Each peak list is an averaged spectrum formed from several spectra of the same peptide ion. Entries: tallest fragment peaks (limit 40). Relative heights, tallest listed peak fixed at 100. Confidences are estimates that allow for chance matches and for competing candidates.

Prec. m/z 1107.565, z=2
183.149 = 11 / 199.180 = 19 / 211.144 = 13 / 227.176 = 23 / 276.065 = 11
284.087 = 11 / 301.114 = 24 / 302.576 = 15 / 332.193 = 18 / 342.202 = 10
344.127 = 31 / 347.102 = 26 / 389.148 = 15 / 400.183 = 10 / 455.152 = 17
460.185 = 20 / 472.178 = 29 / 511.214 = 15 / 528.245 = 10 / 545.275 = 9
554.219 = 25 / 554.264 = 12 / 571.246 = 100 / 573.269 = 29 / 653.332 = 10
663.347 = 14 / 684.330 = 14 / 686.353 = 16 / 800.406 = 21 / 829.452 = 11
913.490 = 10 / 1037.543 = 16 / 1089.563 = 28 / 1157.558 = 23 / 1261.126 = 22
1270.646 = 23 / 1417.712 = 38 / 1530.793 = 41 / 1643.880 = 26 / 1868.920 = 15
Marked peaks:
332.19	y4
663.35	y7 +TMV
800.41	y8 +H
913.49	y9 +L
1157.56	y11 +DE
1270.65	y12 +I
1417.71	y13 +F
1530.79	y14 +L
1643.88	y15 +I
301.11	b2 +[Carbamyl]-QE
472.18	b4 +GN
571.25	b5 +V
684.33	b6 +I
545.28	y6-NH3
284.09	b2-NH3
455.15	b4-NH3
554.22	b5-NH3
199.18	IL-CO internal
227.18	IL internal
400.18	EGNV internal
Best match: [Carbamyl]-QEGNVILFIDELHTMVGAGK (confidence 0.99)
Chemical formula: C97H156N26O31S; Monoisotopic mass: 2213.1151 Da; Source protein: Chaperone protein ClpB (clpB, P63284); Location: 269-288; Organism: Escherichia coli; Order taken from the database: Q1-E2, G3-N4, D10-E11, T14-V16, G17-K20

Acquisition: This sample is of Escherichia coli origin. Method used for fragmentation: HCD.